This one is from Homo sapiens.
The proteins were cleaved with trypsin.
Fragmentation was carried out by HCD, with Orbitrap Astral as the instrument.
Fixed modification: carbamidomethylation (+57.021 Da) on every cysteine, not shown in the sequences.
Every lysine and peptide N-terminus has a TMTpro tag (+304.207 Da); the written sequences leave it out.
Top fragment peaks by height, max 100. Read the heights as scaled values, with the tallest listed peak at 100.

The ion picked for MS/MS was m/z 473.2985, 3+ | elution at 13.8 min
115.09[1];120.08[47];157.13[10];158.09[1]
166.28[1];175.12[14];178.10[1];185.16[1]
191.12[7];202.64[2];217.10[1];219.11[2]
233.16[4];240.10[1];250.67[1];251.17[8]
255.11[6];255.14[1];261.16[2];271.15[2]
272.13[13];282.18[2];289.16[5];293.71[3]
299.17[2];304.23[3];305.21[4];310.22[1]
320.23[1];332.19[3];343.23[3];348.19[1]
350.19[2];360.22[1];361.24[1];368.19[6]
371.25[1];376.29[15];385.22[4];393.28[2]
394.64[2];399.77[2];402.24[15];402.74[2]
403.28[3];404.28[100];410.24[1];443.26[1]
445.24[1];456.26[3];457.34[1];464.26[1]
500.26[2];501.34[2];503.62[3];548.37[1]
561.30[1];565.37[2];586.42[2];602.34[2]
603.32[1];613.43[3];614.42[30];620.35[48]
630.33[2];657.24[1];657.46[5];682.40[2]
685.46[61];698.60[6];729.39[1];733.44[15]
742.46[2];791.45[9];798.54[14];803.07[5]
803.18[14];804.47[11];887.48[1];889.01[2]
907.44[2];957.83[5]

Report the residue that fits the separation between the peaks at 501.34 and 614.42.
The spacing comes out at 113.08. That corresponds to leucine or isoleucine (L/I), residue mass 113.08.

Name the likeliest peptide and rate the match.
{"VPLALFALNR": "99%"}

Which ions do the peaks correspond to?
120.08 Imm-F, 158.09 y1-NH3, 175.12 y1, 233.16 internal LF-CO, 261.16 internal LF, 271.15 y2-H2O, 272.13 y2-NH3, 282.18 internal PLA, 289.16 y2, 299.17 internal ALN, 305.21 whole tag, 332.19 internal ALF, 376.29 a1, 385.22 y3-NH3, 402.24 y3, 402.74 y7 2+, 404.28 b1, 456.26 y4-NH3, 501.34 b2, 586.42 a3, 603.32 y5-NH3, 614.42 b3, 620.35 y5, 657.46 a4, 685.46 b4, 733.44 y6, 798.54 b5, 804.47 y7

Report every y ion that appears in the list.
y1, y2, y3, y5, y6 and y7.

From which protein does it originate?
Xaa-Pro dipeptidase (PEPD, P12955), residues 18 to 27.

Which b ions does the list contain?
b1, b2, b3, b4 and b5.

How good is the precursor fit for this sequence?
Using the theoretical m/z of 473.2999, one obtains an error of -2.9 ppm.